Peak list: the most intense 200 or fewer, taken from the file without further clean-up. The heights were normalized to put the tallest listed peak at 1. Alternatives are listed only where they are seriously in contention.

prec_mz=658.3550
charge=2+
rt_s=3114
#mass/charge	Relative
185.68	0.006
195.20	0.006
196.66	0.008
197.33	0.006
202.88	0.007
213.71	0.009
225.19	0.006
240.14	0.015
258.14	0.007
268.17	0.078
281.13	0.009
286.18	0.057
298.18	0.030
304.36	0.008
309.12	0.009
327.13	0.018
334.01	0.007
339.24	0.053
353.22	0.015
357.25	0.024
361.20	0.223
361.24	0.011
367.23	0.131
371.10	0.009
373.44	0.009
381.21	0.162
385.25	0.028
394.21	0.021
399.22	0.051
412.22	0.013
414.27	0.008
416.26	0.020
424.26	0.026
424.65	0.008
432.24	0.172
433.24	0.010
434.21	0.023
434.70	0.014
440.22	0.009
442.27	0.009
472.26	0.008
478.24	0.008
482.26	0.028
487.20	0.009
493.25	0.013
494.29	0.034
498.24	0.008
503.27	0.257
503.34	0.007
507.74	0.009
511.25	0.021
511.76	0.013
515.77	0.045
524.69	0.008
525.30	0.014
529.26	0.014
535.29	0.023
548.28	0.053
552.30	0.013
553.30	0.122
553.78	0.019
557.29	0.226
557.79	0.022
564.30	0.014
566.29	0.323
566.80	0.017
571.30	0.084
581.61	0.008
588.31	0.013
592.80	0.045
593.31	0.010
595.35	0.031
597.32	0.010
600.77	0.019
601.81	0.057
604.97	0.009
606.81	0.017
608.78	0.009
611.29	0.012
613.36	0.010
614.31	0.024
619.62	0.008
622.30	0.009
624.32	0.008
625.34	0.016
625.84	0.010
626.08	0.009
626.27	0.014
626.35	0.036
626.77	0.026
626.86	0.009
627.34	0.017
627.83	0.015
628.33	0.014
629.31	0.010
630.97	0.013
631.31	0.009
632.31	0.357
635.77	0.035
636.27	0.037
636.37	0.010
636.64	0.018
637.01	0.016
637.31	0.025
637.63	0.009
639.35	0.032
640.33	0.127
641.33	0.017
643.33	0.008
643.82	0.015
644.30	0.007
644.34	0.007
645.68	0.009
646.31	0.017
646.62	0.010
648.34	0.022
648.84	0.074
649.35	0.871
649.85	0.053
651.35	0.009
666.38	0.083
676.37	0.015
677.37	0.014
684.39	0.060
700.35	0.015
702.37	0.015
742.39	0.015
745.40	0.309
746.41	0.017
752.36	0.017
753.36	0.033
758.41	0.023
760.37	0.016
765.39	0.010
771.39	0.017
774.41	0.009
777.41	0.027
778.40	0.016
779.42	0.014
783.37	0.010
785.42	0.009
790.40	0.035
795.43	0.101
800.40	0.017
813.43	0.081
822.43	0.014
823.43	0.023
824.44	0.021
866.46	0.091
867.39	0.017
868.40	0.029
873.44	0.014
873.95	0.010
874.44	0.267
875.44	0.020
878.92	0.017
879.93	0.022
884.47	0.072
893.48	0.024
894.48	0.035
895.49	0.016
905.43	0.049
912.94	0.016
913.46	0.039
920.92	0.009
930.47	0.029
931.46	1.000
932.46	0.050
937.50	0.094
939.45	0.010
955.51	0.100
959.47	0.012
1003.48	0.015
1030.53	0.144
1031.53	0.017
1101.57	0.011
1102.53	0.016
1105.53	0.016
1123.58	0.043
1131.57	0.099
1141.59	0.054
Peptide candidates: {"LATVGELQ[+0.9840]AAWR": 0.99}
Modified residues: deamidation on Q8
Calculated monoisotopic mass: 1314.6932 Da
Cleavages seen: 11 of 11
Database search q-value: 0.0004
Species: Homo sapiens
Interpreted peaks: 931.46 y8, 649.35 parent-H2O(2+), 632.31 y5, 566.29 y10(2+), 745.40 y6, 874.44 y7, 503.27 y4, 557.29 y10-H2O(2+), 361.20 y2, 432.24 y3, 1030.53 y9, 367.23 b4-H2O, 553.30 b6-H2O, 795.43 b8-H2O, 955.51 b10, 1131.57 y10, 937.50 b10-H2O, 866.46 b9-H2O, 666.38 b7-H2O, 813.43 b8, 268.17 b3-H2O, 884.47 b9, 684.39 b7, 286.18 b3, 601.81 y11(2+), 1141.59 b11, 649.85 parent-H2O(2+) 13C, 399.22 VGEL internal, 932.46 y8 13C, 515.77 y9(2+), 592.80 y11-H2O(2+), 1123.58 b11-H2O, 385.25 b4, 424.26 b5-H2O, 557.79 y10-H2O(2+) 13C, 875.44 y7 13C, 746.41 y6 13C, 1031.53 y9 13C, 566.80 y10(2+) 13C, 593.31 y11-H2O(2+) 13C, 433.24 y3 13C, 442.27 b5, 414.27 a5, 258.14 TVG internal

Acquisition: organism=Homo sapiens. Recorded for this sample: material: cerebral cortex; time: adult. The protease used was trypsin. MS instrument: LTQ Orbitrap Velos | fragmentation: CID.